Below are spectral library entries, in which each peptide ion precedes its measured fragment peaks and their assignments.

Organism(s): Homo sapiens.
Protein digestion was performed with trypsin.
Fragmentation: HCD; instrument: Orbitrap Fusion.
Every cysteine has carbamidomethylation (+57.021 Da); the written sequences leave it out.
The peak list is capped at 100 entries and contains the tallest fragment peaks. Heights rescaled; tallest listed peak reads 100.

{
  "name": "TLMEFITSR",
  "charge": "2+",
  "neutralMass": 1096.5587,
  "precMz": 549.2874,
  "masses": [126.631, 136.076, 142.212, 142.224, 154.057, 175.119, 178.053, 187.144, 215.139, 233.095, 260.041, 261.091, 278.051, 346.174, 363.198, 408.159, 416.833, 476.283, 623.352, 734.371, 747.390, 752.393, 771.460, 883.433],
  "heights": [1.6, 2.3, 1.8, 2.9, 1.8, 2.3, 7.4, 73.5, 19.7, 3.6, 3.3, 9.6, 3.4, 3.9, 9.2, 3.7, 2.4, 10.9, 48.8, 2.9, 2.9, 45.3, 2.7, 100.0],
  "assignment": ["", "", "", "", "", "y1", "", "a2", "b2", "int ME-CO", "", "int ME", "", "", "y3", "int MEF", "", "y4", "y5", "", "", "y6", "", "y7"]
}
Posterior probability: 99%